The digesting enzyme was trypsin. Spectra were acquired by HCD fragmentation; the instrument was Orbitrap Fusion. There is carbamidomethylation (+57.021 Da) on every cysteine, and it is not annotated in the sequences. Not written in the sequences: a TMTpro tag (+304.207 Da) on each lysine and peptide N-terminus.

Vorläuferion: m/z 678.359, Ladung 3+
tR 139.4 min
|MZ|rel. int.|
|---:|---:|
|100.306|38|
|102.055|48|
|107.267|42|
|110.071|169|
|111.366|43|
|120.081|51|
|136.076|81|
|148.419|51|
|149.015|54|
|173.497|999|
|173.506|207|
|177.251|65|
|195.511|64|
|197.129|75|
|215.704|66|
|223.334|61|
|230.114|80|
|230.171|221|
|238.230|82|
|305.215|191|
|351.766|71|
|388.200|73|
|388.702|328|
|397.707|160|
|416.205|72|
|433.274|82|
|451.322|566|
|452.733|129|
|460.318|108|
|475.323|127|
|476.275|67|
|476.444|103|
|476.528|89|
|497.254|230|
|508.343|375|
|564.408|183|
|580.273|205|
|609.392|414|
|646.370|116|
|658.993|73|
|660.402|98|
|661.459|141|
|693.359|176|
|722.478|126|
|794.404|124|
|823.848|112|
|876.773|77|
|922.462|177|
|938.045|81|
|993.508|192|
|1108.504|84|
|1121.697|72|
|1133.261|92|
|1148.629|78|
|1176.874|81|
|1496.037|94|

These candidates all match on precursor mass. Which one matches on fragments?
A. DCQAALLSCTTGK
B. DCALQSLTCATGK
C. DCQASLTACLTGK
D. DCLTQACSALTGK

Best fit: D
Per candidate, the matched b and y ions number 4 for A, 4 for B, 5 for C and 9 for D.

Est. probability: 99%
Assigned peaks: cleaved tag (305.215) | y1 (451.322) | y2 (508.343) | b2 (580.273) | y3 (609.392) | b3 (693.359) | y4 (722.478) | b4 (794.404) | b5 (922.462) | b6 (993.508)